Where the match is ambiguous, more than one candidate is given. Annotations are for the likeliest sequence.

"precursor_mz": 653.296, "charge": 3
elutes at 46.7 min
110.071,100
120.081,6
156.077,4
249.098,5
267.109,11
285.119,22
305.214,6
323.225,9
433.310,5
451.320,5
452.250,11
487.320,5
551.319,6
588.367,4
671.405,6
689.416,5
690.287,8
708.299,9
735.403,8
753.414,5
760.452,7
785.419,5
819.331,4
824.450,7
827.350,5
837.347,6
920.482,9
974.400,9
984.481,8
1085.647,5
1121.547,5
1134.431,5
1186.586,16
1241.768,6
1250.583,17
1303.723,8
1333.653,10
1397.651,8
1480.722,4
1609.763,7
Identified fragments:
ion	m/z
y(2)	285.119
y(5)	708.299
y(6)	837.347
y(7)	974.400
y(8)	1134.431
b(1)	452.250
b(2)	551.319
b(4)	753.414
b(5)	824.450
b(6)	984.481
b(7)	1121.547
b(8)	1250.583
b(9)	1397.651
y(2)-18	267.109
y(5)-18	690.287
y(6)-18	819.331
b(2)-64	487.320
b(3)-64	588.367
b(4)-64	689.416
b(4)-18	735.403
b(5)-64	760.452
b(6)-64	920.482
b(8)-64	1186.586
b(9)-64	1333.653
b(10)-64	1480.722
b(11)-64	1609.763
imm H	110.071
imm F	120.081
cleaved tag	305.214
Sequence: (tmtpro)-M(ox)VTTAC(cam)HEFFEHE
Assignment confidence: high
Next best: none found
PTMs: a TMTpro tag on the N-terminus, oxidation on M1 and carbamidomethylation on C6
Chemical formula: C79[13C]7H125N19[15N]2O27S2
Calculated mass: 1956.8671 Da
From protein: Protein S100-B (S100b, P04631)
Organism: Rattus norvegicus
Observed mass: 1956.866 Da
Peptide ends: one end was not made by the enzyme

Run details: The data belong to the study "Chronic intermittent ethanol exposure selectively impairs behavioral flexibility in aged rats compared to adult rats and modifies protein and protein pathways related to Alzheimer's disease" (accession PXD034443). Material from Rattus norvegicus was analysed. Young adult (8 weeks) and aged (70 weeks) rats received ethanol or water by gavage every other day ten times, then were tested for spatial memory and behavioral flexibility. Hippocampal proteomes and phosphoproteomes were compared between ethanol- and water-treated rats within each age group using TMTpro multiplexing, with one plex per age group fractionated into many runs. The protease here was trypsin. These spectra were measured on Q Exactive HF.